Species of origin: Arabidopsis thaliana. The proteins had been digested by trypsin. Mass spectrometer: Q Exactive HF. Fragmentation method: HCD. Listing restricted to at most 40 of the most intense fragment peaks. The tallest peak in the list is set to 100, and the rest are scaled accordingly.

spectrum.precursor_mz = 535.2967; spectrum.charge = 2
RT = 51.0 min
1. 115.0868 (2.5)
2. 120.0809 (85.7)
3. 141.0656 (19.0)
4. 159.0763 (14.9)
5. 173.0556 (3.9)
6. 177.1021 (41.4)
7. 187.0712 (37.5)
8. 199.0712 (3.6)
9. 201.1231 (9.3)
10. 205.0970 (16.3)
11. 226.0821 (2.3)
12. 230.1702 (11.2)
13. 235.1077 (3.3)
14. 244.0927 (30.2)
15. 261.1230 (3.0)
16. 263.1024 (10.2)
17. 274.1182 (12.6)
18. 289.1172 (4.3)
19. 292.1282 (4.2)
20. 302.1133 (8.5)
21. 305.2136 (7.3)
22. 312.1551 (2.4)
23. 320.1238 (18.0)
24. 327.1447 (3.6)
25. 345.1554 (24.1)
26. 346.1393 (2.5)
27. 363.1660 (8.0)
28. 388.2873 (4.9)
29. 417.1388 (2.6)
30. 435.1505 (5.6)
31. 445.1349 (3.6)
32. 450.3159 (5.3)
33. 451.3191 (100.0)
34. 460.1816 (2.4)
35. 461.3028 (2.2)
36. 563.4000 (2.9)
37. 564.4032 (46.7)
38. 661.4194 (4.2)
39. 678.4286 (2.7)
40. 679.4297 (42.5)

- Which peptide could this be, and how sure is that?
  ADGFDLK[TMTpro] (strong, 95%)

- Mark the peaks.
  451.3191 y1 | 564.4032 y2 | 679.4297 y3 | 187.0712 b2 | 244.0927 b3 | 661.4194 y3-H2O | 226.0821 b3-H2O | 159.0763 a2 | 173.0556 DG internal | 177.1021 GF-CO internal | 205.0970 GF internal | 235.1077 FD-CO internal | 263.1024 FD internal | 320.1238 DGF internal | 435.1505 DGFD internal | 120.0809 imm F | 305.2136 cleaved tag

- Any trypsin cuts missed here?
  No.

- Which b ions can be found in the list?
  b2 and b3.

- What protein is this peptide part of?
  Glycine dehydrogenase (decarboxylating) 1, mitochondrial (GLDP1, Q94B78), residues 257 to 263; number of other genes with the same peptide: 6.